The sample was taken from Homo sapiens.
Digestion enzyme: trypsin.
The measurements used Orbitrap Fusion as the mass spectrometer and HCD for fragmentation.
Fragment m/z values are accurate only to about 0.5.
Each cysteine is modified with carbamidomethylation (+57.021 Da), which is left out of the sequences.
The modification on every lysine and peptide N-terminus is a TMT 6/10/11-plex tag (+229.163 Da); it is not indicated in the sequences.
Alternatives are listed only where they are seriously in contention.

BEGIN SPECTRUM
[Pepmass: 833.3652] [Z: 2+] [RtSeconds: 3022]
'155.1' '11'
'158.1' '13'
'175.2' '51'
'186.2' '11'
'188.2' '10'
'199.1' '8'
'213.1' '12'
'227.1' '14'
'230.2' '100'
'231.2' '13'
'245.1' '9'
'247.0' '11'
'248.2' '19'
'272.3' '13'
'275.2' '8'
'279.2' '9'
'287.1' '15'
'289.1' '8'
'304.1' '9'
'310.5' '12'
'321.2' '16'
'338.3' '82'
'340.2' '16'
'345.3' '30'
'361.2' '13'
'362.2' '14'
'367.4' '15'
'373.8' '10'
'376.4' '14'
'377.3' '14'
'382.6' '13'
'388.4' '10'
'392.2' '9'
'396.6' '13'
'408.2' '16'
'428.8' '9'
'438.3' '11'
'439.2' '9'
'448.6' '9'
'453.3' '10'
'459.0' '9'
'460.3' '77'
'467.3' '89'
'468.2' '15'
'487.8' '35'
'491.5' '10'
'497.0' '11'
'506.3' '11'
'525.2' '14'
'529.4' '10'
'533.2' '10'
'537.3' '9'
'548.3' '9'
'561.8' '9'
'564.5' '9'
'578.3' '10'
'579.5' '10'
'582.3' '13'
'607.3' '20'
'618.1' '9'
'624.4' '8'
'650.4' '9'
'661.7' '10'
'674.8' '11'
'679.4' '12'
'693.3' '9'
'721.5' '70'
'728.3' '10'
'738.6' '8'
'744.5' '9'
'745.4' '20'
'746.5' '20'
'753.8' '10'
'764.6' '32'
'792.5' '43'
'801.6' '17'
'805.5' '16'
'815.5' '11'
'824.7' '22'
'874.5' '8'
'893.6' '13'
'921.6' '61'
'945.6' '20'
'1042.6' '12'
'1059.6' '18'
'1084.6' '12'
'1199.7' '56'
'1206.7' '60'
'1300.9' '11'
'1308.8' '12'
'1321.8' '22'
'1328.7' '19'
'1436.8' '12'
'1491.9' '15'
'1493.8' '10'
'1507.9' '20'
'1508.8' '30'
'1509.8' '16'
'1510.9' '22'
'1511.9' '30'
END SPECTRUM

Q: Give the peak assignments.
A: 175.2: y1, 338.3: y2, 467.3: y3, 582.3: y4, 745.4: y5, 874.5: y6, 945.6: y7, 1059.6: y8, 1206.7: y9, 1321.8: y10, 345.3: b1, 460.3: b2, 607.3: b3, 721.5: b4, 792.5: b5, 921.6: b6, 1084.6: b7, 1199.7: b8, 1328.7: b9, 1491.9: b10, 579.5: a3, 824.7: prec-H2O++, 468.2: y3 isotope

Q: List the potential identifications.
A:
1. DDFNAEYDEYR (prob. 0.99)

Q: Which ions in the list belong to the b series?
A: b1, b2, b3, b4, b5, b6, b7, b8, b9 and b10.

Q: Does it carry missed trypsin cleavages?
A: There are none.

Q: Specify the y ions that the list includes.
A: y1, y2, y3, y4, y5, y6, y7, y8, y9 and y10.